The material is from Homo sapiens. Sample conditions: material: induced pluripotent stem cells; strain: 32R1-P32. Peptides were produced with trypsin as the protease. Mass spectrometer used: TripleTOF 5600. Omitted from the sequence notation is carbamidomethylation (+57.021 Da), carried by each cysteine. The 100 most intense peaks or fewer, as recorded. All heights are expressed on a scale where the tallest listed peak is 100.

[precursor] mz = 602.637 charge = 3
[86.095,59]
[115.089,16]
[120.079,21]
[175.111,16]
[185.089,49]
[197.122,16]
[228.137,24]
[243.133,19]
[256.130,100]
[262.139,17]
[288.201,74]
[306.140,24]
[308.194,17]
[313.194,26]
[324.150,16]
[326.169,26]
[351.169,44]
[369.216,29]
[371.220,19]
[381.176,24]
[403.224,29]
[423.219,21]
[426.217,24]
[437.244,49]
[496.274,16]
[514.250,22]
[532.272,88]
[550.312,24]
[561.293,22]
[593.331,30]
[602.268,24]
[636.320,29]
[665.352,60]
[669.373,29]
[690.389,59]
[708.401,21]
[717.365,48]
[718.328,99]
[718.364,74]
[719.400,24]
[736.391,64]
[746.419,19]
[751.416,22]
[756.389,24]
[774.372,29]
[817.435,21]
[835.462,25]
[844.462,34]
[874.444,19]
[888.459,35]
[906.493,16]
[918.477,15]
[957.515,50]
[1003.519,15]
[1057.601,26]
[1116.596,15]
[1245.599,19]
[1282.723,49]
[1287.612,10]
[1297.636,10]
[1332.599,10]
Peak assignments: y2 +IR (288.201), y3 +D (403.224), y4 +E (532.272), y5 +W (718.364), y6 +V (817.435), y7 +A (888.459), y10 +ELD (1245.599), b4 (351.169), b6 +PI (561.293), internal PPIELD (665.352), imm(L/I) (86.095)
Peptide candidates: {"(pyro)-QAAPPIELDAVWEDIR": "99%"}
Mods: cyclisation to pyroglutamate on the N-terminus
Molecular formula: C82H124N20O26
Theoretical neutral mass: 1804.8996 Da
Matched intensity: 27%
Bond coverage: 8 of 15
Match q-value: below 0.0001
Source protein: Pre-mRNA-processing factor 40 homolog A (PRPF40A, O75400)
Residues: 756-771
Observed mass: 1804.889 Da
Stretches of unproven order: Q1-P4, P5-I6, E7-D9, I15-R16